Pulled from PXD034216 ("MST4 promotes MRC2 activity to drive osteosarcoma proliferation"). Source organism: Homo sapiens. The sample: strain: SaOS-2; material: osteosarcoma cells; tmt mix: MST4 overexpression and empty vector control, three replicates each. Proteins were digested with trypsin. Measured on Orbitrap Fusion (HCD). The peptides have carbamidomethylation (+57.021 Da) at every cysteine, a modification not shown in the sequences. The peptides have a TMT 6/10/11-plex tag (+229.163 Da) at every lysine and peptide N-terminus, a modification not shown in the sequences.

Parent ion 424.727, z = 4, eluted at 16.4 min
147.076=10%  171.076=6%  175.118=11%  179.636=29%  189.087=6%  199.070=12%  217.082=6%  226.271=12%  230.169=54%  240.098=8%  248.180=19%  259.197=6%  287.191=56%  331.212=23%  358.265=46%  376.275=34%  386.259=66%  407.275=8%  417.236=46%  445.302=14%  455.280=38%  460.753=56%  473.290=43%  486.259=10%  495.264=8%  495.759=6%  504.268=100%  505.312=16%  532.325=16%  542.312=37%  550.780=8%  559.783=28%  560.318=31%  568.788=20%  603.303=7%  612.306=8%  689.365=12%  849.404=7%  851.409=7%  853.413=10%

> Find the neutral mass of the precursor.
It comes to 1694.879 Da, via (m/z − 1.00728) × 4.

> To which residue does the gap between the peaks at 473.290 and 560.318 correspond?
A difference of 87.028 is observed; it matches serine (S), residue mass 87.032.

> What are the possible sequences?
GVSSESSGDREK
Estimated probability: 0.99

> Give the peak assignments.
376.28 (y1+) | 505.31 (y2+) | 331.21 (y3++) | 417.24 (y5++) | 460.75 (y6++) | 504.27 (y7++) | 568.79 (y8++) | 612.31 (y9++) | 287.19 (b1+) | 386.26 (b2+) | 473.29 (b3+) | 560.32 (b4+) | 689.37 (b5+) | 495.26 (y7-H2O++) | 495.76 (y7-NH3++) | 559.78 (y8-H2O++) | 603.30 (y9-H2O++) | 455.28 (b3-H2O+) | 542.31 (b4-H2O+) | 259.20 (a1+) | 358.27 (a2+) | 532.33 (a4+) | 189.09 (int. SE-CO) | 199.07 (int. SE-H2O) | 217.08 (int. SE) | 230.17 (cleaved tag)

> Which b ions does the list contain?
b1, b2, b3, b4 and b5.

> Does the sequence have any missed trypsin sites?
Uncut after R10; total 1.